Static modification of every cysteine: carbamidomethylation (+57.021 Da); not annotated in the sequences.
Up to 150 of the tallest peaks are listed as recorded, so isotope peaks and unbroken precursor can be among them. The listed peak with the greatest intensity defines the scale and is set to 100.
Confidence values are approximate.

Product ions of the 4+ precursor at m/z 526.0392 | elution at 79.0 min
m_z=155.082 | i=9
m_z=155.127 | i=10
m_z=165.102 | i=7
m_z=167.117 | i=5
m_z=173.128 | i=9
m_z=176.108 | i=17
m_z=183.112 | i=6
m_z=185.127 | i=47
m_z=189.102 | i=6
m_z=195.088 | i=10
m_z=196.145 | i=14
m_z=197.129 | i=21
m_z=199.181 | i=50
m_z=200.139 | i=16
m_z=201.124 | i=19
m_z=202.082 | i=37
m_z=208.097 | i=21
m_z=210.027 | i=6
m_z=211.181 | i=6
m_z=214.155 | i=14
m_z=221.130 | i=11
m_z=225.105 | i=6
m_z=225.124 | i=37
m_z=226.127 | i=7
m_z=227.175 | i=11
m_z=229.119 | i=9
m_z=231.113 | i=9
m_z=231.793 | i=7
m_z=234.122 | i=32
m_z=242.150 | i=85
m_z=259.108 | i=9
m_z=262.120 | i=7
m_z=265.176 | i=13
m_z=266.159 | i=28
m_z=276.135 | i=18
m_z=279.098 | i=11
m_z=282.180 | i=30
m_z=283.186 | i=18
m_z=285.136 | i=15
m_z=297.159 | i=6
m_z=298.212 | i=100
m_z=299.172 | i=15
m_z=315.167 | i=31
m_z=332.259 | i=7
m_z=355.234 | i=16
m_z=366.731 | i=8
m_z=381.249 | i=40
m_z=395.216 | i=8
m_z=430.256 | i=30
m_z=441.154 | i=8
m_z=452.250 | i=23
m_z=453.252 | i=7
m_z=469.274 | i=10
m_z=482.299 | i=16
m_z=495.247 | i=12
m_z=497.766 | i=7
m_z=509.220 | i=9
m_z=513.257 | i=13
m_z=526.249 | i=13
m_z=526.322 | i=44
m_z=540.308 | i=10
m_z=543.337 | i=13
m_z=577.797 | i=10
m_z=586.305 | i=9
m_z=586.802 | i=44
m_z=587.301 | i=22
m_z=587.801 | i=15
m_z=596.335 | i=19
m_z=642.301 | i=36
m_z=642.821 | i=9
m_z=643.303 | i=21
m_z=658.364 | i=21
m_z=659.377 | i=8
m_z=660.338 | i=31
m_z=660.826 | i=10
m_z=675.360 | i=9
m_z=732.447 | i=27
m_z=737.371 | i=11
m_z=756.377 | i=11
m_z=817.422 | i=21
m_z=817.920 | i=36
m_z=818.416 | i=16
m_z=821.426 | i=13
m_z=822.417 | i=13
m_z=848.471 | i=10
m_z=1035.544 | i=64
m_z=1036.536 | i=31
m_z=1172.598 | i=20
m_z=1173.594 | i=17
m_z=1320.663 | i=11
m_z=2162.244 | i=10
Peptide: LQLLSNLFHGMDK[Label:13C(6)15N(2)]NTPVR[Label:13C(6)15N(4)] [near certain]
Explained intensity: 39%
Bonds covered: 12 of 17
Precursor neutral mass: 2100.128 Da
Matched peaks: 167.117 (y1-18), 185.127 (y1), 214.155 (a2), 225.124 (b2-17), 226.127 (b2-17 isotope), 242.150 (b2), 315.167 (internal LSN), 355.234 (b3), 366.731 (y6^2), 381.249 (y3), 441.154 (internal HGMD), 482.299 (y4), 497.766 (y17^4), 577.797 (y10-18^2), 586.802 (y10^2), 587.301 (y10^2 isotope), 587.801 (y10^2 2nd isotope), 596.335 (y5), 660.338 (y11^2), 732.447 (y6), 817.422 (y14^2), 817.920 (y14^2 isotope), 818.416 (y14^2 2nd isotope), 1035.544 (y9), 1172.598 (y10), 1173.594 (y10 isotope)

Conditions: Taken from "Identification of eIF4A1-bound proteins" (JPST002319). Biological source: Homo sapiens. The sample: strain: HEK293; material: cells; extract: streptavidin pulldown; silac mix: light naive cells vs heavy SBP-tagged eIF4A1-expressing cells. The proteins underwent trypsin digestion. MS instrument: Q Exactive.